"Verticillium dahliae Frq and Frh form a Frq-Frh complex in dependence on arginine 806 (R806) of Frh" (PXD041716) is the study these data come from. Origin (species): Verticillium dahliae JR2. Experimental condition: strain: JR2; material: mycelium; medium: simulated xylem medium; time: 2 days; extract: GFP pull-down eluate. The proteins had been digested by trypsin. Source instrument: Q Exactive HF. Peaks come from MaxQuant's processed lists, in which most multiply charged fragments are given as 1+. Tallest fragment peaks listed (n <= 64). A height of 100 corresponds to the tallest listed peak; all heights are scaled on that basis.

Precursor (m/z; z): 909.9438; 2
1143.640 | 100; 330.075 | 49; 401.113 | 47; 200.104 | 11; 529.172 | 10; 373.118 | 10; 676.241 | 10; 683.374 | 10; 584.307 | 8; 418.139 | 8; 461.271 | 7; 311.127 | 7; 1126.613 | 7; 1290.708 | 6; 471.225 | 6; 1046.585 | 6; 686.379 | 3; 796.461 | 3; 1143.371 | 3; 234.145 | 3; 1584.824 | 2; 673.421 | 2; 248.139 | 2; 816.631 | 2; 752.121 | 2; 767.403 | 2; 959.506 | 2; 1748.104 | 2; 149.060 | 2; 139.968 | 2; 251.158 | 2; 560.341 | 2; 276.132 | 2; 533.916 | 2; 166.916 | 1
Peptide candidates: {"C[Pyro-carbamidomethyl]DAAQFPPFELVLNSK": 0.70}
Precursor neutral mass: 1817.873 Da
Peak annotations: [(1143.64, "y10"), (330.08, "b3"), (401.11, "b4"), (200.10, "internal AQ"), (529.17, "b5"), (373.12, "a4"), (676.24, "b6"), (683.37, "internal PPFELV"), (584.31, "internal PPFEL"), (461.27, "y4"), (1126.61, "y10-NH3"), (1290.71, "y11"), (471.23, "internal PPFE"), (1046.59, "y9"), (234.15, "y2"), (673.42, "y6"), (248.14, "internal QF-CO"), (560.34, "y5"), (276.13, "internal QF")]